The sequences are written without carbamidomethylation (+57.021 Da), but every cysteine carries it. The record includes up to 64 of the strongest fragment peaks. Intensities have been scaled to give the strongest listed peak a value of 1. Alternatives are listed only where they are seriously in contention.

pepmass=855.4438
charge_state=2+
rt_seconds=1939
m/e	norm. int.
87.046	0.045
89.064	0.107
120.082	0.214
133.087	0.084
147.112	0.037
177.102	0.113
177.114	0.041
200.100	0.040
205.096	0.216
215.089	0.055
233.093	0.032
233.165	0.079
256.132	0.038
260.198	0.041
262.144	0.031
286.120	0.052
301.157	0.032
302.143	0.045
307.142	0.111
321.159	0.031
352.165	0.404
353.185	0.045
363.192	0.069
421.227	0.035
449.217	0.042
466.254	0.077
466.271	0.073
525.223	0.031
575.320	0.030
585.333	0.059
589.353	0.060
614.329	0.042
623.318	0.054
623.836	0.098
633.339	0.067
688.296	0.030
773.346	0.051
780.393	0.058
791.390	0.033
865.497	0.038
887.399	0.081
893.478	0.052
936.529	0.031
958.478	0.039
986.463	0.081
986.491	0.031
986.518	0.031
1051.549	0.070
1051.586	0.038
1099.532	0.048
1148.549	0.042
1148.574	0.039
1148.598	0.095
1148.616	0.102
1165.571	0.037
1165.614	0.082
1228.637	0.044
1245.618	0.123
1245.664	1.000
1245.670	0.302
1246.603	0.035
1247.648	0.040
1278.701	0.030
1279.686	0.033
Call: GFFIPPSALFCNVLK 99%
Elemental formula: C83H124N18O19S; Calculated monoisotopic mass: 1708.9011 Da; Precursor error: -16.4 ppm; Share of listed intensity explained: 46%; Bonds covered: 10 of 14; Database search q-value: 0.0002; Precursor neutral mass: 1708.873 Da; Order not shown by the fragments: G1-F2, S7-A8, C11-V13
Interpreted peaks:
120.082  F immonium
147.112  y1
177.102  a2
205.096  b2
260.198  y2
352.165  b3
614.329  y11-H2O^2+
633.339  y5
780.393  y6
893.478  y7
1051.549  y9
1148.616  y10
1228.637  y11-NH3
1245.664  y11

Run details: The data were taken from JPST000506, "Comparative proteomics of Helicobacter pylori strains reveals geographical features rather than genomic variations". The digest was prepared with trypsin.